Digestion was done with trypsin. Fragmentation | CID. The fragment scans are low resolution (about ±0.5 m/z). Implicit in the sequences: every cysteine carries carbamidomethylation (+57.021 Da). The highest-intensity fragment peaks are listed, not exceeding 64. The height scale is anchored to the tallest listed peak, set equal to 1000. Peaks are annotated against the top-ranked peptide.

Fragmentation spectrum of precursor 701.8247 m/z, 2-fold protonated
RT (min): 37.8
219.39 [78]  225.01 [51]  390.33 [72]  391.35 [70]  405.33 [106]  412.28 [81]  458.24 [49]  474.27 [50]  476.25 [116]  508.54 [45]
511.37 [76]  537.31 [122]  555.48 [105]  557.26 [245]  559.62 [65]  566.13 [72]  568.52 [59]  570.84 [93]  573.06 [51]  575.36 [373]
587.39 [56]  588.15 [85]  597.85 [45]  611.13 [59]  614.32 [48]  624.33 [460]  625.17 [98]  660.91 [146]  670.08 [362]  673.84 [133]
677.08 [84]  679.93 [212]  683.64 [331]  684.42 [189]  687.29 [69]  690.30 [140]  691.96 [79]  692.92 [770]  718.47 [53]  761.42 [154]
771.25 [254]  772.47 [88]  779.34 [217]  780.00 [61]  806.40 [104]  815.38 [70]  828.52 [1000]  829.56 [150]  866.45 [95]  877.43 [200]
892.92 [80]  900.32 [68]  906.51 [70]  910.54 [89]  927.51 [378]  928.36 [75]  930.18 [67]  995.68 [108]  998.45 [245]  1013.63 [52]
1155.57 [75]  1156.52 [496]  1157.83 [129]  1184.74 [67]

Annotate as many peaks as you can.
* 390.33 = y_3
* 537.31 = y_4
* 624.33 = y_5
* 771.25 = y_6
* 828.52 = y_7
* 927.51 = y_8
* 998.45 = y_9
* 1156.52 = y_11
* 405.33 = b_4
* 476.25 = b_5
* 575.36 = b_6
* 779.34 = b_8
* 866.45 = b_9
* 1013.63 = b_10
* 225.01 = y_2-H2O
* 458.24 = b_5-H2O
* 557.26 = b_6-H2O
* 614.32 = b_7-H2O
* 761.42 = b_8-H2O
* 692.92 = p-H2O^2
* 625.17 = y_5 isotope
* 829.56 = y_7 isotope
* 928.36 = y_8 isotope

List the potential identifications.
1) VM[Oxidation]GTAVGFSFFSH - 99%

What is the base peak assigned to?
The ion observed at m/z 828.52 is y_7. It represents the last 7 residues (GFSFFSH), charge 1+.

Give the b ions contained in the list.
b4, b5, b6, b8, b9 and b10.

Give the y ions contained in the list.
y3, y4, y5, y6, y7, y8, y9 and y11.

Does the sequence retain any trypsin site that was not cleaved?
Missed cleavages: none.